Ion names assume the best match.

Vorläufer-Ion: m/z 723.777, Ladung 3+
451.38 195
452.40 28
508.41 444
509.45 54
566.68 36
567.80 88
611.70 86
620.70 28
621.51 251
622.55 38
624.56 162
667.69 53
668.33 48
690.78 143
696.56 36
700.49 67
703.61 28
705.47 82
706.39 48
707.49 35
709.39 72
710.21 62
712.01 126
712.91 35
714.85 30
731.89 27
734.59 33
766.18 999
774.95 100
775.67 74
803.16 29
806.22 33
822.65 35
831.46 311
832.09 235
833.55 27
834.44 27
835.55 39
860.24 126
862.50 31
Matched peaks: 451.38 (y1) | 452.40 (y1 13C) | 508.41 (y2) | 509.45 (y2 13C) | 567.80 (b9^2) | 621.51 (y3) | 622.55 (y3 13C) | 624.56 (b10^2) | 766.18 (b13-H2O^2) | 774.95 (b13^2) | 831.46 (b14^2) | 833.55 (b6) | 835.55 (y5) | 860.24 (b15^2)
Potential peptides: {"[TMTpro]-SALASVIMGLSTILGK[TMTpro]": 0.90}
PTMs: a TMTpro tag on the N-terminus and a TMTpro tag on K16 | Elemental formula: C85[13C]14H175N19[15N]4O27S | Calculated monoisotopic mass: 2168.3100 Da | Protein match: Serine/threonine-protein phosphatase 2A 65 kDa regulatory subunit A beta isoform (PPP2R1B, P30154) | Position in protein: 355-370 | Order taken from the database: S1-V6, I7-G9, T12-I13

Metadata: Source organism: Homo sapiens. Sample conditions: strain: HEK293T; material: cultured cells; extract: AHA-labelled newly synthesized proteins, streptavidin enrichment. Digestion enzyme: trypsin. Mass spectrometer Orbitrap Fusion Lumos, fragmentation CID. Expect fragment mass errors of up to 0.5 m/z.